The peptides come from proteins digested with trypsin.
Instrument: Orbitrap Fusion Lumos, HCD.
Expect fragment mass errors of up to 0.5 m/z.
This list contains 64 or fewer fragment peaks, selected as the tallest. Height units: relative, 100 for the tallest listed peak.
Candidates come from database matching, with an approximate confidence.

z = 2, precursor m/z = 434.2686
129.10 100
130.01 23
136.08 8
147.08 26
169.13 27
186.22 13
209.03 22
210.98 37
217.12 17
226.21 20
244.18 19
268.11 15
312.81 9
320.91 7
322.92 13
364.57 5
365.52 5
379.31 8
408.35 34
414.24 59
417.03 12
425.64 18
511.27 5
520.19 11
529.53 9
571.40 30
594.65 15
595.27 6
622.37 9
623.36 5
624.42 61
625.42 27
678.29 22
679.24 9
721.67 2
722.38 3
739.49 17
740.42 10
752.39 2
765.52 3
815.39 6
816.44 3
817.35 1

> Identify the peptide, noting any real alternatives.
KDPLPAVK, probability 0.99

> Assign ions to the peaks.
129.10 -> y1-18, 147.08 -> y1, 226.21 -> b2-18, 244.18 -> b2, 312.81 -> y6^2, 414.24 -> y4, 622.37 -> b6, 624.42 -> y6, 625.42 -> y6 M+1, 722.38 -> y7-17, 739.49 -> y7, 740.42 -> y7 M+1

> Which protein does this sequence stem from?
Ensconsin (Map7, O88735), residues 384 to 391.